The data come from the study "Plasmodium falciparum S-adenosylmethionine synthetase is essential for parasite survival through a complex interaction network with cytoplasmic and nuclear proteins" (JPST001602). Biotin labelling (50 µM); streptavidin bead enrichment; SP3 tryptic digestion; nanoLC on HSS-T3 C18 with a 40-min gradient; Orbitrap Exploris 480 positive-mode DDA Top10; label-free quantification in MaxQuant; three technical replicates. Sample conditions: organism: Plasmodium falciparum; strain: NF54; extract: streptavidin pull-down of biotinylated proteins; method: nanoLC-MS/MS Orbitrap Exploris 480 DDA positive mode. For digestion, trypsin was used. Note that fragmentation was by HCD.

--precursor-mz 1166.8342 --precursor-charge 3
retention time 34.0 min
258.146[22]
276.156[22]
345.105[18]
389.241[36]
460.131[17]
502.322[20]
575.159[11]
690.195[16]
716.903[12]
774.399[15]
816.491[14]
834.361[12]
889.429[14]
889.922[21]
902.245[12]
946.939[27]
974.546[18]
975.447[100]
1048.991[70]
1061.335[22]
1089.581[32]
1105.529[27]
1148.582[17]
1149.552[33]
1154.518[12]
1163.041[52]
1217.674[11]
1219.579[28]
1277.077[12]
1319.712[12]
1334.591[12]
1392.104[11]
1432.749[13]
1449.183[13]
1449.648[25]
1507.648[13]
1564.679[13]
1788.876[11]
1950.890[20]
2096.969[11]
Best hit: AAGGDDDDDNDIDLFGDDDDNTKDSASNLLLEK 99%
Modifications: none | Elemental formula: C141H216N38O66 | Monoisotopic mass: 3497.4714 Da | Mass error: +2.7 ppm | Backbone bonds with an ion: 16 of 32 | Stretches of unproven order: A1-D11, N21-T22, S25-A26, S27-L29, E32-K33
Peak labels: 258.146 y_2-H2O | 276.156 y_2 | 345.105 DDN internal | 389.241 y_3 | 460.131 DDDN internal | 502.322 y_4 | 774.399 y_14++ | 816.491 y_7 | 889.429 y_16++ | 946.939 y_17++ | 974.546 y_9 | 975.447 y_18++ | 1048.991 y_19++ | 1061.335 b_11 | 1089.581 y_10 | 1105.529 y_20++ | 1154.518 y_21-NH3++ | 1163.041 y_21++ | 1217.674 y_11 | 1219.579 y_22++ | 1432.749 y_13 | 2096.969 y_19